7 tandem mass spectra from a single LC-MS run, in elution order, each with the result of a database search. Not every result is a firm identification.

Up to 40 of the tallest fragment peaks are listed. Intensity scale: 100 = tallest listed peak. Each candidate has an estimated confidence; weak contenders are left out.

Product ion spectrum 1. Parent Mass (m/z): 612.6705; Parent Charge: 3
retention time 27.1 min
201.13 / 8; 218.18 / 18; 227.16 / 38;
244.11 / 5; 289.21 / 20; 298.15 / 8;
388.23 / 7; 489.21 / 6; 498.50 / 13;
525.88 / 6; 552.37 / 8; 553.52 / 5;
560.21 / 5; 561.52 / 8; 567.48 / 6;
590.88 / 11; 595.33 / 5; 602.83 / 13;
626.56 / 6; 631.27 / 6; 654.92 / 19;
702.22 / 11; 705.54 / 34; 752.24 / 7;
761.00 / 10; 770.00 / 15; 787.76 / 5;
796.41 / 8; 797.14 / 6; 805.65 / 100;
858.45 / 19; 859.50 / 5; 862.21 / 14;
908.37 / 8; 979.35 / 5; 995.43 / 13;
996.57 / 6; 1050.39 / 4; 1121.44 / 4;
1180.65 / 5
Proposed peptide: IIAETGAGQHGVAAATVAAK
Conf.: very strong
Mass error: -0.2 ppm
Protein's organism: Bacillus subtilis
Measured neutral mass: 1834.990 Da
Peak identities: y2 218.18, y3 289.21, y4 388.23, y6 560.21, y7 631.27, y8 702.22, y10 858.45, y11 995.43, y11^2 498.50, y13 1180.65, y13^2 590.88, y14^2 626.56, y15^2 654.92, y16^2 705.54, y17^2 770.00, y18^2 805.65, y19^2 862.21, b2 227.16, b3 298.15, y2-17 201.13, y17-18^2 761.00, y18-18^2 796.41, y10 M+1 859.50, y11 M+1 996.57

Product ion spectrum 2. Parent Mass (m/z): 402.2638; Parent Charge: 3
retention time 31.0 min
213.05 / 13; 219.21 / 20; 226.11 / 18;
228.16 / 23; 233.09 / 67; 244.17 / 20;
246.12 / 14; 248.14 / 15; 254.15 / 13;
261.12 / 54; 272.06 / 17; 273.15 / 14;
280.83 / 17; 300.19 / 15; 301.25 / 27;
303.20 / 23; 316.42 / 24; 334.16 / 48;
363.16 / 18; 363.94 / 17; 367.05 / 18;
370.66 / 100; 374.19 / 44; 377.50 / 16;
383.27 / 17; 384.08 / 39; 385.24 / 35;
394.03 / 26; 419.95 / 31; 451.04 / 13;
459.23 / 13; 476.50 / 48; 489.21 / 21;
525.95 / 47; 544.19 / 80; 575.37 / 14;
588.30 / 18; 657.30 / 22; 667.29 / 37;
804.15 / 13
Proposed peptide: GPVLLHVITKK
Conf.: very strong
Mass error: -0.6 ppm
Protein's organism: Bacillus subtilis
Measured neutral mass: 1203.770 Da
Peak identities: y4 489.21, y5 588.30, y6^2 363.16, y7^2 419.95, y8^2 476.50, y9^2 525.95, y10^3 383.27, b3 254.15, b4 367.05, b6-18^2 300.19, a3 226.11

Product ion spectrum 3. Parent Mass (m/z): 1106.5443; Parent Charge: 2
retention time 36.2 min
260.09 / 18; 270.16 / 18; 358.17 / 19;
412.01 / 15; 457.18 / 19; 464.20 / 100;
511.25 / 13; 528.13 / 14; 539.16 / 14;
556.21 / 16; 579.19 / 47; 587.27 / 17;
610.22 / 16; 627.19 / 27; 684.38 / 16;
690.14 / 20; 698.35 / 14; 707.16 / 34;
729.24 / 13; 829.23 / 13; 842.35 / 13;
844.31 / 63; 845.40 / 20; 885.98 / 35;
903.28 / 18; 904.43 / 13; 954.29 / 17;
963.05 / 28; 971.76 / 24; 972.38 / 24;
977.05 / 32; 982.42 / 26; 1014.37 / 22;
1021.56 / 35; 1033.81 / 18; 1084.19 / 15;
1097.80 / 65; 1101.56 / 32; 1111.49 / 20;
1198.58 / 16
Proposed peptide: AVVGDNAFAHESGIHQDGFLK
Conf.: very strong
Mass error: +1.4 ppm
Protein's organism: Bacillus subtilis
Measured neutral mass: 2211.074 Da
Peak identities: y2 260.09, y4 464.20, y5 579.19, y6 707.16, y7 844.31, y9 1014.37, y10 1101.56, y12^2 684.38, y16^2 885.98, y18^2 972.38, y19^2 1021.56, b3 270.16, b6 556.21, b7 627.19, b10 982.42, b11 1111.49, b12 1198.58, b18^2 903.28, b19^2 977.05, y18-18^2 963.05, b6-17 539.16, b7-17 610.22, a6 528.13, prec-18^2 1097.80

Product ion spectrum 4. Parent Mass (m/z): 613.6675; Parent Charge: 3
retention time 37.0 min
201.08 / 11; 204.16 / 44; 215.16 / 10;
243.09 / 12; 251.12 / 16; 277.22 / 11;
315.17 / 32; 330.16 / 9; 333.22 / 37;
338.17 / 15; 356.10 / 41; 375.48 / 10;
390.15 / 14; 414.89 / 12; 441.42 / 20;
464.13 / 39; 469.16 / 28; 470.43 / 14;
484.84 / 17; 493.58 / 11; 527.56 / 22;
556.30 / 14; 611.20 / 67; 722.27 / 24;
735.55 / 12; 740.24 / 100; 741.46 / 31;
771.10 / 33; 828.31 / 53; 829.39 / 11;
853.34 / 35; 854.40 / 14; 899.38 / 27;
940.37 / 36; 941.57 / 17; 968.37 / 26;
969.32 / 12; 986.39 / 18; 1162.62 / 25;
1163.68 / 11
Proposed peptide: GGALALGHPYGASGAALVTR
Conf.: weak
Measured neutral mass: 1837.981 Da
Peak identities: y3 375.48, y12 1162.62, y15^2 735.55, y16^2 771.10, b10^2 469.16, y4-18 470.43, y12 M+1 1163.68

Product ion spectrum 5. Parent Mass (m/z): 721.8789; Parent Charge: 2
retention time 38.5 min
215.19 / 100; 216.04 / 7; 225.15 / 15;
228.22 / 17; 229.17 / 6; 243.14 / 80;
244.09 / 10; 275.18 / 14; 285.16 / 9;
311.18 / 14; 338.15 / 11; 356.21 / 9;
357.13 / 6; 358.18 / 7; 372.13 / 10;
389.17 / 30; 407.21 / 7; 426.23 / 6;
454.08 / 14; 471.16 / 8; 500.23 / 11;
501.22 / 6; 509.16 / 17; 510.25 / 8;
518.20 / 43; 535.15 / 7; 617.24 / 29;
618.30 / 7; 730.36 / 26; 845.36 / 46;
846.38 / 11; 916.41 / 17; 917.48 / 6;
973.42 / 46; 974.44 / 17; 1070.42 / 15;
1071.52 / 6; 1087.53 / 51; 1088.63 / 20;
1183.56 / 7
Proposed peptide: ELLNGADLVENGAK
Conf.: very strong
Mass error: +1.4 ppm
Protein's organism: Bacillus subtilis
Measured neutral mass: 1441.743 Da
Peak identities: y3 275.18, y4 389.17, y5 518.20, y6 617.24, y7 730.36, y8 845.36, y9 916.41, y10 973.42, y11 1087.53, b2 243.14, b3 356.21, y4-17 372.13, y5-18 500.23, y11-17 1070.42, y11-18^2 535.15, y12-17 1183.56, b2-18 225.15, b3-18 338.15, b5-18 509.16, a2 215.19, y6 M+1 618.30, y8 M+1 846.38, y9 M+1 917.48, y10 M+1 974.44, y11-17 M+1 1071.52, y11 M+1 1088.63

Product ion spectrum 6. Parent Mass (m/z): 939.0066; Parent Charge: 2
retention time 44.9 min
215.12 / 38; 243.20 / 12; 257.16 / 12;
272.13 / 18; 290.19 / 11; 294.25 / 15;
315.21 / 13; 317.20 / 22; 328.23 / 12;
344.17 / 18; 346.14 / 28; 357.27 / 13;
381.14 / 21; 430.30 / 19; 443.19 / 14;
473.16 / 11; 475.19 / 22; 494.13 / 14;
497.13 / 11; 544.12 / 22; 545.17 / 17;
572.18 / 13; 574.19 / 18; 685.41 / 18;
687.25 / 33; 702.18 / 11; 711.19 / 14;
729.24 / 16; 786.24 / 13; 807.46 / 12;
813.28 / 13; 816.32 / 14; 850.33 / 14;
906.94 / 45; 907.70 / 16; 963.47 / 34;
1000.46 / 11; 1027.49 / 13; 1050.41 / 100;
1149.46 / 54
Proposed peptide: AKKDELQTIVQELSM(ox)K
Conf.: very strong
Mass error: +0.6 ppm
Protein's organism: Bacillus subtilis
Measured neutral mass: 1875.999 Da
Peak identities: y2 294.25, y3 381.14, y4 494.13, y7 850.33, y8 963.47, b3 328.23, b4 443.19, b5 572.18, b6 685.41, b7 813.28, b9 1027.49

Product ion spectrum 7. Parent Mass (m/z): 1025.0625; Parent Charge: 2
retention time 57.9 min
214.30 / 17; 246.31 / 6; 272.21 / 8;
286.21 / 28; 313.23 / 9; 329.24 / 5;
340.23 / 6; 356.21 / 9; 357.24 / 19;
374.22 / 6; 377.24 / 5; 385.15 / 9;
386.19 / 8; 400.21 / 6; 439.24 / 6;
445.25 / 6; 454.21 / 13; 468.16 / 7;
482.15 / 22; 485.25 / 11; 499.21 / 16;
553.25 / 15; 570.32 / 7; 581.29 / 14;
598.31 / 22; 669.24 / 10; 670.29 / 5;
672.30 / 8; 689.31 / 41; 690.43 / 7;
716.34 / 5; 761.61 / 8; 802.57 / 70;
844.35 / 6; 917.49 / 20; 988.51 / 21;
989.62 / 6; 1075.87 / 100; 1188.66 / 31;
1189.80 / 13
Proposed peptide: LNQIGDLTLADILPYHPR
Conf.: weak
Measured neutral mass: 2048.110 Da
Peak identities: y2 272.21, y5 669.24, y10^2 598.31, b3 356.21, y5 M+1 670.29

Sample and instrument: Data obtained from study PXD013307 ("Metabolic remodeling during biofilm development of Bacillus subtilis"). Origin (species): Bacillus subtilis subsp. subtilis NCIB 3610 = ATCC 6051 = DSM 10. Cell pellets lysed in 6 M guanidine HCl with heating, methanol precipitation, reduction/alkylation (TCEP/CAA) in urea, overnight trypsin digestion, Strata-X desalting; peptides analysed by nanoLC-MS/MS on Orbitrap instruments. Sample details: strain: NCIB 3610; material: pellicle biofilm cells; time: 28 h. Digestion of the proteins employed trypsin. Fragmented by HCD. Expect fragment mass errors of up to 0.5 m/z.